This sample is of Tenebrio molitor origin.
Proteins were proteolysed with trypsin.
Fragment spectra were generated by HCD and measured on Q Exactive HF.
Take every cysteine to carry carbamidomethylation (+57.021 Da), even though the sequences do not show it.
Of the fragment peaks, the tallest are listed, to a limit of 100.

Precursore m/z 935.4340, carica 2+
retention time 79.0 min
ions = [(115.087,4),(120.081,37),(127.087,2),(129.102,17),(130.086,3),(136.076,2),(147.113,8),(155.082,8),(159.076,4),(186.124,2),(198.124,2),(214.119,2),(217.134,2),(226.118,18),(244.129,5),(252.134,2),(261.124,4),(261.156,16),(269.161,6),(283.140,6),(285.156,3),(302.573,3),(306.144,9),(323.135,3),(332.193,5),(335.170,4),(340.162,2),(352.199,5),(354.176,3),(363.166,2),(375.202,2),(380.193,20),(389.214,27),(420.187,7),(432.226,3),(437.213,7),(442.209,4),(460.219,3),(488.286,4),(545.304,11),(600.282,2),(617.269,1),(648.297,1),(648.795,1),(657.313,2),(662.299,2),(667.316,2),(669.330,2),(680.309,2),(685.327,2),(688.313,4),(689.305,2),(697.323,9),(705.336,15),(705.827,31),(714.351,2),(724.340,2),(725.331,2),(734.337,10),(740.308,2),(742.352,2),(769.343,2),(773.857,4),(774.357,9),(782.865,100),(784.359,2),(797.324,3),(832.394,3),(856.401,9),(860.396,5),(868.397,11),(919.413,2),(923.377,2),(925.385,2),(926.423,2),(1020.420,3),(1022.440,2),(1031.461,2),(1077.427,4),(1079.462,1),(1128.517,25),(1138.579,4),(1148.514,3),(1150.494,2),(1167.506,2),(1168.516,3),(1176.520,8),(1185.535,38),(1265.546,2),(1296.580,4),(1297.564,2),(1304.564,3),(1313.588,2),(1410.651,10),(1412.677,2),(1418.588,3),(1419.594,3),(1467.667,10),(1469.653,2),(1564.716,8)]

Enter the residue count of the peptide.
It has 18 residues.

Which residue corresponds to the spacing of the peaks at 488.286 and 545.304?
Difference 57.018, in line with glycine (G) (residue mass 57.021).

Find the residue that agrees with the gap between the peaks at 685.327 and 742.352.
A difference of 57.025 is observed; it matches glycine (G), residue mass 57.021.

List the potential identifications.
TGFPGPQGPYYCGVGANK
P(correct): 99%

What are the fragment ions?
* 147.113 = y1
* 261.156 = y2
* 332.193 = y3
* 389.214 = y4
* 488.286 = y5
* 545.304 = y6
* 705.336 = y7
* 868.397 = y8
* 1031.461 = y9
* 1128.517 = y10
* 1185.535 = y11
* 1313.588 = y12
* 1410.651 = y13
* 705.827 = y13^2+
* 1467.667 = y14
* 734.337 = y14^2+
* 1564.716 = y15
* 782.865 = y15^2+
* 856.401 = y16^2+
* 159.076 = b2
* 306.144 = b3
* 460.219 = b5
* 685.327 = b7
* 742.352 = b8
* 129.102 = y1-H2O
* 130.086 = y1-NH3
* 244.129 = y2-NH3
* 688.313 = y7-NH3
* 1168.516 = y11-NH3
* 774.357 = y15-NH3^2+
* 442.209 = b5-H2O
* 667.316 = b7-H2O
* 724.340 = b8-H2O
* 725.331 = b8-NH3
* 1148.514 = b11-NH3
* 432.226 = a5
* 926.423 = precursor-H2O^2+
* 127.087 = int. PG-CO
* 155.082 = int. PG
* 198.124 = int. PQ-CO
* 214.119 = int. GVG
* 226.118 = int. PQ
* 252.134 = int. PGP
* 261.124 = int. PY
* 283.140 = int. GPQ
* 285.156 = int. GVGA
* 340.162 = int. GPQG
* 380.193 = int. PGPQ
* 437.213 = int. PGPQG
* 740.308 = int. PYYCGV
* 120.081 = Imm-F
* 136.076 = Imm-Y

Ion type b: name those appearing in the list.
b2, b3, b5, b7 and b8.